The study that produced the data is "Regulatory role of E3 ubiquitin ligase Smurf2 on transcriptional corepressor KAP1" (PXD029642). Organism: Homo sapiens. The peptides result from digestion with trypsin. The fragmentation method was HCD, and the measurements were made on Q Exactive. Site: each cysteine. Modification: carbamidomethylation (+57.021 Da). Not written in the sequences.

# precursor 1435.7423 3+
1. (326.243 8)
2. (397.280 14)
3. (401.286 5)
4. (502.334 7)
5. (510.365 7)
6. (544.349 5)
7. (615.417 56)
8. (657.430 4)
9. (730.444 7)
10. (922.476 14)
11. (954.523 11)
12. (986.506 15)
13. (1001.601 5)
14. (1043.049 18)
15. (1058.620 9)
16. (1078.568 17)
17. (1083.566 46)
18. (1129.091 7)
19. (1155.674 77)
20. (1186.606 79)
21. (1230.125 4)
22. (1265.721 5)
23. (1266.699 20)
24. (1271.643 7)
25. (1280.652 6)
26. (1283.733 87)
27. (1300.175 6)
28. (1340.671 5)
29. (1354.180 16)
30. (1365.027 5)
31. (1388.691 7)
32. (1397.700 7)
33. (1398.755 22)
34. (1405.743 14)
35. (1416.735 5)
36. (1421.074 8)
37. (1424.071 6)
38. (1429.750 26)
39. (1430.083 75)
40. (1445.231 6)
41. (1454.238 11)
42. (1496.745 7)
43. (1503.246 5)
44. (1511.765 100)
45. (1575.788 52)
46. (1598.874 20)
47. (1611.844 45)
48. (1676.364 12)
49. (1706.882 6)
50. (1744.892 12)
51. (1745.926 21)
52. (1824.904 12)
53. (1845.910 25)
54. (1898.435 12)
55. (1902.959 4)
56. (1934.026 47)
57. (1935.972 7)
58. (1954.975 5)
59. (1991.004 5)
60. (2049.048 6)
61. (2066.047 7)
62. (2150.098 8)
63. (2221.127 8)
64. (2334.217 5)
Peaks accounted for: y3+ 401.286, y4+ 502.334, y5+ 615.417, y6+ 730.444, y9+ 1001.601, y10+ 1058.620, y11+ 1155.674, y12+ 1283.733, y13+ 1398.755, y15+ 1598.874, y16+ 1745.926, y18+ 1934.026, y19+ 2049.048, y20+ 2150.098, y21+ 2221.127, y22+ 2334.217, y24++ 1300.175, y29++ 1611.844, y30++ 1676.364, y31++ 1744.892, y32++ 1824.904, y33++ 1898.435, y34++ 1954.975, y36+++ 1365.027, b3+ 326.243, b4+ 397.280, b5+ 510.365, b6+ 657.430, b8+ 954.523, b9+ 1083.566, b12+ 1496.745, b14+ 1706.882, b15++ 922.476, b16++ 986.506, b17++ 1043.049, b18++ 1078.568, b19++ 1129.091, b20++ 1186.606, b21++ 1230.125, b22++ 1280.652, b23++ 1354.180, b24++ 1397.700, b25++ 1454.238, b26++ 1511.765, b27++ 1575.788, b33++ 1845.910, b37++ 2066.047, y12-H2O+ 1265.721, y12-NH3+ 1266.699, b22-H2O++ 1271.643, b24-H2O++ 1388.691, b25-H2O++ 1445.231, b26-NH3++ 1503.246, precursor-H2O+++ 1429.750, precursor-NH3+++ 1430.083
Best hit: VLLALFCHEPCRPLHQLATDSTFSLDQPGGTLDLTLIR (prob. 99%)
PTMs: only the fixed ones
Elemental formula: C191H306N52O57S2
Monoisotopic mass: 4304.2086 Da
Mass error: -0.8 ppm
Share of listed intensity explained: 95%
Cleavages seen: 30 of 37
Protein match: Transcription intermediary factor 1-beta (TRIM28, Q13263)
Observed mass: 4304.205 Da